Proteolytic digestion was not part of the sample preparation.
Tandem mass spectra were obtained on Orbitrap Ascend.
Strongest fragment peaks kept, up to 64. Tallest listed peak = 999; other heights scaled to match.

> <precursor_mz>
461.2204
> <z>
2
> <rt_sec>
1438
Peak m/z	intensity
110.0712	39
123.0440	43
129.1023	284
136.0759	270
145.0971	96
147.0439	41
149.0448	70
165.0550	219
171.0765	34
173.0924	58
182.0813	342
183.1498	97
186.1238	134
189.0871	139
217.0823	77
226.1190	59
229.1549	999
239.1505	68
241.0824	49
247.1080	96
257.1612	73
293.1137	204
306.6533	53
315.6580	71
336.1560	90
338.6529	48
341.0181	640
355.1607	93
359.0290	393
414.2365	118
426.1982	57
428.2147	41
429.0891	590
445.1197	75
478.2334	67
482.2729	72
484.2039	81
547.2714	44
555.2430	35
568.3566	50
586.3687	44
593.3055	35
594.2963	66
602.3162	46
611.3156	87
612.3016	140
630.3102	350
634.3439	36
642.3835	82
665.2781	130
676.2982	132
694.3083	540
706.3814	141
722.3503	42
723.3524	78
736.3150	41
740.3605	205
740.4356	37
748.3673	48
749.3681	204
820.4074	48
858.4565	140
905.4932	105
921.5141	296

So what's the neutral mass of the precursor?
It comes to 920.426 Da, via (m/z − 1.00728) × 2.

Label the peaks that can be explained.
m/z 182.0813: y1
m/z 665.2781: y6
m/z 736.3150: y7
m/z 186.1238: b2
m/z 257.1612: b3
m/z 482.2729: b6
m/z 611.3156: b7
m/z 740.3605: b8
m/z 293.1137: y2-H2O
m/z 239.1505: b3-H2O
m/z 593.3055: b7-H2O
m/z 722.3503: b8-H2O
m/z 136.0759: immonium Y

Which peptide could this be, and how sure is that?
GKAPGAEEY - highly likely, 95%

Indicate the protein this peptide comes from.
2',3'-cyclic-nucleotide 3'-phosphodiesterase (CNP, P09543), residues 260 to 268.

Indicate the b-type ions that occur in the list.
b2, b3, b6, b7 and b8.